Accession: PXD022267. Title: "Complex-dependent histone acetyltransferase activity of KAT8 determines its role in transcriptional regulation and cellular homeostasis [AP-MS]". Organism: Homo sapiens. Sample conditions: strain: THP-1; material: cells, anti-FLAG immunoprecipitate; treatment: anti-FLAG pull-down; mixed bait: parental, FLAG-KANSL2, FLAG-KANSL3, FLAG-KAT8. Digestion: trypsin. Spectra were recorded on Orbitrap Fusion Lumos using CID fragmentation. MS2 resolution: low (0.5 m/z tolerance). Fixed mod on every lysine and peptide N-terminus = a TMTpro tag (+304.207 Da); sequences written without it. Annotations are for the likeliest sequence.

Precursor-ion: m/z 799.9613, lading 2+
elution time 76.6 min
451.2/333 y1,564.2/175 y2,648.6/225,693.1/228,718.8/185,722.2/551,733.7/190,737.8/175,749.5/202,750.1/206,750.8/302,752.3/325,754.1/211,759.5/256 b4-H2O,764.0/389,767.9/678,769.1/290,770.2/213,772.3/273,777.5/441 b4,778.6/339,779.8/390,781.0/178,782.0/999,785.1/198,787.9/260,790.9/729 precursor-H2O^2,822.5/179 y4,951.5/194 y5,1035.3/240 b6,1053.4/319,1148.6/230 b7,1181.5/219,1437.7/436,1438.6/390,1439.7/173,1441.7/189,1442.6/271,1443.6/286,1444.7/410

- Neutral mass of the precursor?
  Mass (neutral) 1597.908 Da, computed as (m/z − 1.00728) × 2.

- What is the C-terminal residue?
  Lysine (K).

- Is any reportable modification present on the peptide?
  No, there is none to report.

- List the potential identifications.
  * TEIEEELK | very high

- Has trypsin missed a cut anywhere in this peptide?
  Missed sites: 0.

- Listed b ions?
  b4, b6 and b7.